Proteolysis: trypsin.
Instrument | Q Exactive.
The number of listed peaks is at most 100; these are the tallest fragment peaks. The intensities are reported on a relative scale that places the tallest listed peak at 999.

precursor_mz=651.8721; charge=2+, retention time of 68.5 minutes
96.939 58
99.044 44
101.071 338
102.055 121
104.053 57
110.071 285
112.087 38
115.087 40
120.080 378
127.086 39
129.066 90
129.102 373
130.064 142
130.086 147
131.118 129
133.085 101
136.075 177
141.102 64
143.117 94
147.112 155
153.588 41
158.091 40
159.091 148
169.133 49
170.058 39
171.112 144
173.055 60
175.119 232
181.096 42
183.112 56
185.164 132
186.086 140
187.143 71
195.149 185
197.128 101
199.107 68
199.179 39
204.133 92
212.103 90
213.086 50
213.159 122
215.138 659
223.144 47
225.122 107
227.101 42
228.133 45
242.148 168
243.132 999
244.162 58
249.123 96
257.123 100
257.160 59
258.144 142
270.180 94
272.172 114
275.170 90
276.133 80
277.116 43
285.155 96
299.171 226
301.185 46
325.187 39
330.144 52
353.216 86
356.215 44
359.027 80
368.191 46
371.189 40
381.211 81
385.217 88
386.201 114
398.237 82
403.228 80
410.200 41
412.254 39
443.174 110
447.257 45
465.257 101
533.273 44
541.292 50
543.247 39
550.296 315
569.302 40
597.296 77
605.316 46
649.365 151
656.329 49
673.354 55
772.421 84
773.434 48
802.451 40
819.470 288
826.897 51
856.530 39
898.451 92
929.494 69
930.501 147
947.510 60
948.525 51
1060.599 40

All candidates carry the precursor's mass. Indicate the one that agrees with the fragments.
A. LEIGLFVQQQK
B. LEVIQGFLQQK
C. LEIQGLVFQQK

C, namely LEIQGLVFQQK.

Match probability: 0.99
Matched peaks:
147.112,y1
275.170,y2
403.228,y3
550.296,y4
649.365,y5
325.187,y5 2+
819.470,y7
1060.599,y9
243.132,b2
356.215,b3
541.292,b5
129.102,y1-H2O
130.086,y1-NH3
257.160,y2-H2O
258.144,y2-NH3
385.217,y3-H2O
386.201,y3-NH3
533.273,y4-NH3
802.451,y7-NH3
930.501,y8-NH3
225.122,b2-H2O
215.138,a2
270.180,GLV internal
299.171,IQG internal
371.189,EIQ internal
398.237,QGLV internal
412.254,IQGL internal
101.071,immonium Q
102.055,immonium E
120.080,immonium F